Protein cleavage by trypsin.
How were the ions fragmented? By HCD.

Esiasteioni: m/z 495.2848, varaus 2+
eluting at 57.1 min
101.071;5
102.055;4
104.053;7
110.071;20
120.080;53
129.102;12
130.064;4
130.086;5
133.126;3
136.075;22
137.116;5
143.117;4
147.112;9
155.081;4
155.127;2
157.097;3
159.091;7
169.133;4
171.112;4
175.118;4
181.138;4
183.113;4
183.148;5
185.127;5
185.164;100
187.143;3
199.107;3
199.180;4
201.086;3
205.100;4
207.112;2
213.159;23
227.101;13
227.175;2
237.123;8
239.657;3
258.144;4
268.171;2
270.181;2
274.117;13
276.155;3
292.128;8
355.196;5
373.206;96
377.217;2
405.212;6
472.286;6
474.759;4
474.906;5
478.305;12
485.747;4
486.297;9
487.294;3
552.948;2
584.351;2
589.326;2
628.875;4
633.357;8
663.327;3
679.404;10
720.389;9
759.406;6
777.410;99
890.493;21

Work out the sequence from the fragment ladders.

Taking the precursor at m/z 495.2848 with its charge of 2+, we get a neutral mass of 988.555 Da.

y series, reading in from the C-terminus, initial value water plus a proton (19.018):
y1 147.112: +128.094 = K
y2 276.155: +129.043 = E
y3 373.206: +97.051 = P
y5 633.357: +260.151 = maybe F + L/I; order not shown
y6 720.389: +87.032 = S
y7 777.410: +57.021 = G
y8 890.493: +113.083 = L/I
From the end of the y ladder to the whole peptide (MH+): 99.07 = V

b series from the N-terminal end, starting value H+ (1.007):
b2 213.159: +212.152 = maybe L/I + V; order not shown
b3 270.181: +57.022 = G

From these steps alone: VLGS[260.151]PEK. I and L are not distinguished.

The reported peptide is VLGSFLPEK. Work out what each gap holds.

260.151: FL, 260.152 by calculation
Whole peptide: calculated 988.559 Da, measured 988.555.

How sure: very strong, 99%
Peak assignments:
| m/z | ion |
|---|---|
| 102.06 | immonium E |
| 120.08 | immonium F |
| 129.10 | y1-H2O |
| 130.09 | y1-NH3 |
| 143.12 | internal-LG-CO |
| 147.11 | y1 |
| 171.11 | internal-LG |
| 185.16 | a2 |
| 199.11 | internal-PE-CO |
| 213.16 | b2 |
| 227.10 | internal-PE |
| 258.14 | y2-H2O |
| 270.18 | b3 |
| 274.12 | internal-GSF-H2O |
| 276.16 | y2 |
| 292.13 | internal-GSF |
| 355.20 | y3-H2O |
| 373.21 | y3 |
| 405.21 | internal-LGSF |
| 633.36 | y5 |
| 720.39 | y6 |
| 759.41 | y7-H2O |
| 777.41 | y7 |
| 890.49 | y8 |